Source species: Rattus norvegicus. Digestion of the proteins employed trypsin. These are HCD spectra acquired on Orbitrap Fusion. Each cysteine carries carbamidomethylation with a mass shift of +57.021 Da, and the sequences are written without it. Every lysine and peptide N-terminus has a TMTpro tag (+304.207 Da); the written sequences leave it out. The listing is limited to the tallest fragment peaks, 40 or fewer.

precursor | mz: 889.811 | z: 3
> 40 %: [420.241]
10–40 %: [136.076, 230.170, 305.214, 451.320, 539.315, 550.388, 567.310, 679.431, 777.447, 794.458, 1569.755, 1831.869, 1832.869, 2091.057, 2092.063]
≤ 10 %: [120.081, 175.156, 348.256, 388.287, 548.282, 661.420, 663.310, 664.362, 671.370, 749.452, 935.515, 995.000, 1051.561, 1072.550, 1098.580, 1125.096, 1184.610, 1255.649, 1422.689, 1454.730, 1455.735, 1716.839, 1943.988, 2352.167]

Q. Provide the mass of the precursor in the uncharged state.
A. The value is 2666.411 Da, the product of (m/z − 1.00728) and 3.

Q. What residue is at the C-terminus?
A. Lysine [K].

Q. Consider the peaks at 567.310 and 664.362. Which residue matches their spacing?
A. Difference 97.052, in line with proline (P) (residue mass 97.053).

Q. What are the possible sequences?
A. DFPLTGYVELRYDDEVK (confidence 99%)

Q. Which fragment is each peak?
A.
- imm F, 120.081
- imm Y, 136.076
- cleaved tag, 305.214
- b1, 420.241
- y1, 451.320
- a2, 539.315
- internal LRYD, 548.282
- y2, 550.388
- b2, 567.310
- y3-H2O, 661.420
- b3, 664.362
- y8²⁺, 671.370
- y3, 679.431
- a4, 749.452
- b4, 777.447
- y4, 794.458
- b6, 935.515
- b14²⁺, 995.000
- y6, 1072.550
- b7, 1098.580

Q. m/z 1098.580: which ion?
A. The peak at m/z 1098.580 is the ion b7, which here means the first 7 residues (DFPLTGY), charge 1+.

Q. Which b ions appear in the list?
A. b1, b2, b3, b4, b6, b7 and b14.

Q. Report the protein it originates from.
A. NADH dehydrogenase [ubiquinone] iron-sulfur protein 3, mitochondrial (Ndufs3, D3ZG43), residues 282 to 298.

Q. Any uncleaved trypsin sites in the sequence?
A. n = 1; after R11.